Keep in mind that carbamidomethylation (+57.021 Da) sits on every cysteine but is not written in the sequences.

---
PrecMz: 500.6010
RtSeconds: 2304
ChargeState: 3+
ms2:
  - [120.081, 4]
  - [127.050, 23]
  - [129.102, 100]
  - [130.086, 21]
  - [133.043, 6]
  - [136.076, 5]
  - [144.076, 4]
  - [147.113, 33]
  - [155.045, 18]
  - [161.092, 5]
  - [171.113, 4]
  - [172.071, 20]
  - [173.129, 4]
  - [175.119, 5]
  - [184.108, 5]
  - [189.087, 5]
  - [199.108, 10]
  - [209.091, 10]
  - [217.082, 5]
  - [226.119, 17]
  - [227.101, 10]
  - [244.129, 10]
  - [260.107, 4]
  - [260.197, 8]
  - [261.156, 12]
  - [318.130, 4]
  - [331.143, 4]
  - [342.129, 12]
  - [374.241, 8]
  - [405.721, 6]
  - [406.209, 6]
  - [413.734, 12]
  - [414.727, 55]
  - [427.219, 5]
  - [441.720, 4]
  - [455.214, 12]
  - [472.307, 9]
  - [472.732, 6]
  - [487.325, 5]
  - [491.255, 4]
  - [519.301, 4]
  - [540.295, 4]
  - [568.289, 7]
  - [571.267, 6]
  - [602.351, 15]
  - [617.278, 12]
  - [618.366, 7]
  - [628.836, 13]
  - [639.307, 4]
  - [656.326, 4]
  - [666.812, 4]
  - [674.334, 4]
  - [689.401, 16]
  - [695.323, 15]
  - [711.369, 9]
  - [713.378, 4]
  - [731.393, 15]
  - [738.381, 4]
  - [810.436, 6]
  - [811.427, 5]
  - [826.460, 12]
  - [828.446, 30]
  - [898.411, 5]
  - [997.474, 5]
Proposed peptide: DKTDTLHAVCVLK, 99%
Mods: only the fixed ones
Elemental formula: C64H110N18O21S
Theoretical neutral mass: 1498.7814 Da
Error: -0.1 ppm
Share of listed intensity explained: 42%
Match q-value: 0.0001
Taxon: Fervidobacterium pennivorans
Neutral mass: 1498.781 Da
Residues whose order the peaks leave open: D1-K2, T3-L6
Fragment ions: y1-H2O 129.102; y1 147.113; y1-NH3 130.086; b2-H2O 226.119; y6 689.401; y11^2+ 628.836; y7^2+ 413.734; y7 826.460; b2-NH3 227.101; b2 244.129; y2 260.197; y5 618.366; b10^2+ 571.267; C(cam) immonium 133.043; TDT internal 318.130; y4 519.301; b8^2+ 441.720; b6-H2O 656.326; b6 674.334; b9^2+ 491.255; AVC internal 331.143
Probably mixed in: GNPEDILNK, 2+, precursor 500.26. Ions: b2 172.071; y2 261.156; y3 374.241; y4 487.325; y5 602.351; y6 731.393; y7 828.446

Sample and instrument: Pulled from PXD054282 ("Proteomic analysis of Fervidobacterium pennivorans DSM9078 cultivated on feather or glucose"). Organism(s): Fervidobacterium pennivorans DSM 9078. The sample: strain: DSM 9078; genome: CP003260. Digestion enzyme: trypsin. Acquired on Orbitrap Exploris 480.